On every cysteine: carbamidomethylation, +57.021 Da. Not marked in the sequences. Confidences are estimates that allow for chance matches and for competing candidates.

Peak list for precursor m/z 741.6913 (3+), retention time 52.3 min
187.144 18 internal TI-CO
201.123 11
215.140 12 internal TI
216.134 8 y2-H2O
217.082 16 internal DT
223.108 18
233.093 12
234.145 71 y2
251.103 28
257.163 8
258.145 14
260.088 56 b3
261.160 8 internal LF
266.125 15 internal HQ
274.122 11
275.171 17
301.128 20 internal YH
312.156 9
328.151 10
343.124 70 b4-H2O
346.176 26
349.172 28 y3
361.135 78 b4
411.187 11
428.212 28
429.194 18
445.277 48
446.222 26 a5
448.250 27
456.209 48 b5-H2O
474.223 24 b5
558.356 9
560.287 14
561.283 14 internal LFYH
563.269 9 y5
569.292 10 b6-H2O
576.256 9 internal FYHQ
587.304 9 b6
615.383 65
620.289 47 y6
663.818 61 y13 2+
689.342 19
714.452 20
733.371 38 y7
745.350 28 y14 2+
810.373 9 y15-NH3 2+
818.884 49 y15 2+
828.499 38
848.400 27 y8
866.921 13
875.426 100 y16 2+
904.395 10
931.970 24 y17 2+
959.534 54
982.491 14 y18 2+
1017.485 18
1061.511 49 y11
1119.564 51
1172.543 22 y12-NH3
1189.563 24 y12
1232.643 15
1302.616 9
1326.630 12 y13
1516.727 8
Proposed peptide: SGDTILFYHQGGVDIGDVDSK (confidence 99%)
PTMs: none
Formula: C97H147N25O35
Error: +1.3 ppm
Backbone bonds with an ion: 14 of 20
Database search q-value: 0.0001
Organism: Psylliodes chrysocephalus
Precursor neutral mass: 2222.052 Da

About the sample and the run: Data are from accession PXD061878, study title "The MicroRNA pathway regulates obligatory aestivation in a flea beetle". The origin of the sample is Psylliodes chrysocephalus. Sample conditions: material: whole body, adult females (pool of 4). Protease: trypsin. The instrument was Q Exactive, and the fragmentation method was HCD.